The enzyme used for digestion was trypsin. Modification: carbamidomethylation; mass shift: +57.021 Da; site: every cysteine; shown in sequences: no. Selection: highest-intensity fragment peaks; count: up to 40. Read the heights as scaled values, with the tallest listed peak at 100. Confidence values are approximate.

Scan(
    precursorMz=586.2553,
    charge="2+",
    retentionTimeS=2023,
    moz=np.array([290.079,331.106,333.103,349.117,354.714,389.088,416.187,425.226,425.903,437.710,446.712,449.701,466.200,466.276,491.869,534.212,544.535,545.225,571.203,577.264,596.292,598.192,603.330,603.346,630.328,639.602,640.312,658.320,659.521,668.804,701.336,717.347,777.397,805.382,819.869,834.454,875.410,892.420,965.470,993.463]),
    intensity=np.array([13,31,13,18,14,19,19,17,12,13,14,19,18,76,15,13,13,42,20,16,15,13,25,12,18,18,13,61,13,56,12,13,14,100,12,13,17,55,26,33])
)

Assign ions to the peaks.
349.117,y(3)-H2O
416.187,b(4)
437.710,b(8)-H2O++
446.712,b(8)++
545.225,b(5)
640.312,b(6)-H2O
658.320,b(6)
805.382,b(7)
892.420,b(8)
965.470,a(9)
993.463,b(9)

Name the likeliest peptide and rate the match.
RGSDELFSTC 0.99

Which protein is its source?
Polypyrimidine tract-binding protein 1 (PTBP1, P26599), residues 14 to 23.

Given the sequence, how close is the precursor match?
The m/z calculates to 586.2560, so the error is -1.3 ppm.

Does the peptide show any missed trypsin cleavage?
The missed-cleavage count is 1, with no cut after R1.